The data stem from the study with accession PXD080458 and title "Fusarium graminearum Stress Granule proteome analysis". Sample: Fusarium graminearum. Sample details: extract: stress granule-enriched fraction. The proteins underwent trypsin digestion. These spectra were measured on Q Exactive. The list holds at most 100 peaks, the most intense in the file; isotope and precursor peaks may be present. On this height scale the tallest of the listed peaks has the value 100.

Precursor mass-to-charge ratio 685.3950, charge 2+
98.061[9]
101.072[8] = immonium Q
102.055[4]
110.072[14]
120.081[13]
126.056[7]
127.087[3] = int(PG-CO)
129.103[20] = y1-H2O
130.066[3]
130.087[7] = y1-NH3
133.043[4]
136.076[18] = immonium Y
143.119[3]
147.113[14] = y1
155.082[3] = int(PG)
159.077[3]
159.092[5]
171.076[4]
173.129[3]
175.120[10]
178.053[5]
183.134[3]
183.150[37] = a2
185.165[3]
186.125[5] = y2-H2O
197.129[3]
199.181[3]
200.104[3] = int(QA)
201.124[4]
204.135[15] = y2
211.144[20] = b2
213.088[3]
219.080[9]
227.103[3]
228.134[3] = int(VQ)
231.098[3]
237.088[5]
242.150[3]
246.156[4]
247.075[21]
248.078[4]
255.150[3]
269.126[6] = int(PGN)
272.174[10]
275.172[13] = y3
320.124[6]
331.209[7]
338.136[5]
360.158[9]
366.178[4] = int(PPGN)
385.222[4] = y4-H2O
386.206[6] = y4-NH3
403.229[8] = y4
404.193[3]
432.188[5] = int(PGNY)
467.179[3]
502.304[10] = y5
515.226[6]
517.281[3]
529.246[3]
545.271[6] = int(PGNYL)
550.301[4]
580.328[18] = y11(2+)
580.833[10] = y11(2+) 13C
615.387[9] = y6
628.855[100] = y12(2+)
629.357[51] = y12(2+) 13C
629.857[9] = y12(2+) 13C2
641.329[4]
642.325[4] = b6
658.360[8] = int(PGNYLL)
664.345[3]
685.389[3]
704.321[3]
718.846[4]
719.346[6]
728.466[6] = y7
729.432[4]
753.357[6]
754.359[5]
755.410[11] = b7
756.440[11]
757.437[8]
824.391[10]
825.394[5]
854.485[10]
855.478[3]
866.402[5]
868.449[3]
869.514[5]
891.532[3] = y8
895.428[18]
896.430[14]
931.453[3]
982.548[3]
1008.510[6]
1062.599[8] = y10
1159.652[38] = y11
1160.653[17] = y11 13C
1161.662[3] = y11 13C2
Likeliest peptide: IPPGNYLLVQAGK - secure
Mods: none | Theoretical neutral mass: 1368.7765 Da | Mass error: -0.8 ppm | Share of listed intensity explained: 59% | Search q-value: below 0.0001 | Neutral mass: 1368.775 Da
Probable second peptide in the scan: DMLIAAYTNEAR/2 at m/z 684.33, with y1 at 175.120; y2 at 246.156; b2 at 247.075; b3 at 360.158; y6 at 753.357; y7 at 824.391; y8 at 895.428; y9 at 1008.510